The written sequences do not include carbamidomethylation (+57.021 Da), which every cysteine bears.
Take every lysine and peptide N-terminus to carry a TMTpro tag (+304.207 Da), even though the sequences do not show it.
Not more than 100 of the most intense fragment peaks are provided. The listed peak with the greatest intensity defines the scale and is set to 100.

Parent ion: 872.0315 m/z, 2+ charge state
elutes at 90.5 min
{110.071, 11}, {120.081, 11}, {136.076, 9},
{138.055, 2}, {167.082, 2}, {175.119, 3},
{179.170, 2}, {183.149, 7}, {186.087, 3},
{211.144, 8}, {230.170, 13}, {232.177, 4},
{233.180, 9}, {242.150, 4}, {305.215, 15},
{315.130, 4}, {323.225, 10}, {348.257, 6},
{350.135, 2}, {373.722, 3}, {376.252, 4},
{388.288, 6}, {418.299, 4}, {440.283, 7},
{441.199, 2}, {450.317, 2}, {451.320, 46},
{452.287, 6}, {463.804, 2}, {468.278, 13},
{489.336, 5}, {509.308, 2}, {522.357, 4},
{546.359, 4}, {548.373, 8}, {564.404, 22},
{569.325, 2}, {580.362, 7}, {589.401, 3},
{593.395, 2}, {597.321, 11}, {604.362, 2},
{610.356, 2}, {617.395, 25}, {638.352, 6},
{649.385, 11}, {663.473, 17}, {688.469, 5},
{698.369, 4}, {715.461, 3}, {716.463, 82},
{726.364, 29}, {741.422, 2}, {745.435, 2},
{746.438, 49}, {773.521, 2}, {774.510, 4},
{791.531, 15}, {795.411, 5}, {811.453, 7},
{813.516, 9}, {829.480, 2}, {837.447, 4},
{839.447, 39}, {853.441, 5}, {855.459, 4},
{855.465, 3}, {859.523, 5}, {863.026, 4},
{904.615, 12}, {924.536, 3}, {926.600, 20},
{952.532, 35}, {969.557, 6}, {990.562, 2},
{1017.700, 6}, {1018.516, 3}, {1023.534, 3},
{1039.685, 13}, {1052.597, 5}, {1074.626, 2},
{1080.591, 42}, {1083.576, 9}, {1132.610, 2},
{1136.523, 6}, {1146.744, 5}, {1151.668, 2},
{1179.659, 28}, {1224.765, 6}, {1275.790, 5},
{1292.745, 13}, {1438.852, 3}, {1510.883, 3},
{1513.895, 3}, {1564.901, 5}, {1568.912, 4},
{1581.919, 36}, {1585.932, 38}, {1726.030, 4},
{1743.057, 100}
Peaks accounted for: 451.320 -> y1 +K; 564.404 -> y2 +I; 663.473 -> y3 +V; 791.531 -> y4 +Q; 904.615 -> y5 +L; 1017.700 -> y6 +L; 1146.744 -> y7 +E; 1275.790 -> y8 +E; 468.278 -> b1 +Y; 597.321 -> b2 +E; 726.364 -> b3 +E; 839.447 -> b4 +L; 952.532 -> b5 +L; 1080.591 -> b6 +Q; 1179.659 -> b7 +V; 1292.745 -> b8 +I; 773.521 -> y4-H2O; 774.510 -> y4-NH3; 440.283 -> a1; 569.325 -> a2; 698.369 -> a3; 811.453 -> a4; 924.536 -> a5; 1052.597 -> a6; 1151.668 -> a7; 863.026 -> prec-H2O^2+; 1743.057 -> prec; 136.076 -> immonium Y; 305.215 -> whole tag
Candidate: YEELLQVIK
Estimated probability: 0.99
Modified residues: only the fixed ones
Calculated monoisotopic mass: 1742.0475 Da
Precursor mass error: +0.5 ppm
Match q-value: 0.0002
Source protein: NADPH-dependent 3-demethoxyubiquinone 3-hydroxylase, mitochondrial (Coq7, Q63619)
Residues: 164-172
Observed mass: 1742.048 Da
Order not shown by the fragments: none
Apparently also in the isolation window: AIGAVPLIQGEYM(ox)IPCEK, 3+, precursor 871.81. Ions: 489.336 -> b2; 546.359 -> b3; 580.362 -> y2; 617.395 -> b4; 716.463 -> b5; 813.516 -> b6; 837.447 -> y4; 926.600 -> b7; 1039.685 -> b8; 1224.765 -> b10

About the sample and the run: The sample was sourced from Rattus norvegicus. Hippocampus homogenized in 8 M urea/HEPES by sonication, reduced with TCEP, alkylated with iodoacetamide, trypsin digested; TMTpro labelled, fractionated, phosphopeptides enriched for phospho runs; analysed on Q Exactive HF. Sample conditions: material: hippocampus; time: aged (70 weeks old at start); tmt mix: ethanol gavage and water gavage rats; fraction: 9. The enzyme used for digestion was trypsin. Spectrometer: Q Exactive HF.